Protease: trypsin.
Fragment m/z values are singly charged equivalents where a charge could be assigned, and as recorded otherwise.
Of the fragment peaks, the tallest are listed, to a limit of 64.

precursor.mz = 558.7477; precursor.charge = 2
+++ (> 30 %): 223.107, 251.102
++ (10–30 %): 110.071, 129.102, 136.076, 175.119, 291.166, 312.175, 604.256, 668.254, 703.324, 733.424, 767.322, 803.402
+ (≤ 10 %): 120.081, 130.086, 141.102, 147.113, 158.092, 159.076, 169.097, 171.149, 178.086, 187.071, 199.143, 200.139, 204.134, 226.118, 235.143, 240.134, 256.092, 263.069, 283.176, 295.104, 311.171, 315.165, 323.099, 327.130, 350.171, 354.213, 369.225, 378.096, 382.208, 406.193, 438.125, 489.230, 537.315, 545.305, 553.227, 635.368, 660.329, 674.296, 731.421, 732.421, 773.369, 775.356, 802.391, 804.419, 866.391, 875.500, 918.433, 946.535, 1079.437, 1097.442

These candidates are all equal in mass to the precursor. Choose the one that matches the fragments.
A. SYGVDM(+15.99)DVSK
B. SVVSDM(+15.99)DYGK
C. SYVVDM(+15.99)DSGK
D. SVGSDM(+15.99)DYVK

SYVVDM(+15.99)DSGK, labeled C. How many b and y ions match? 3 for A, 2 for B, 10 for C and 1 for D.

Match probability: 0.99
Fragment matches: 223.107 [a_2] | 251.102 [b_2] | 129.102 [y_1-18] | 703.324 [y_7-64] | 136.076 [Imm-Y] | 767.322 [y_7] | 604.256 [y_6-64] | 291.166 [y_3] | 668.254 [y_6] | 802.391 [y_8-64] | 866.391 [y_8] | 171.149 [internal VV-28] | 489.230 [y_5-64] | 553.227 [y_5] | 406.193 [y_4] | 147.113 [y_1] | 350.171 [b_3] | 204.134 [y_2] | 263.069 [internal DM(+15.99)] | 130.086 [y_1-17] | 199.143 [internal VV] | 378.096 [internal DM(+15.99)D]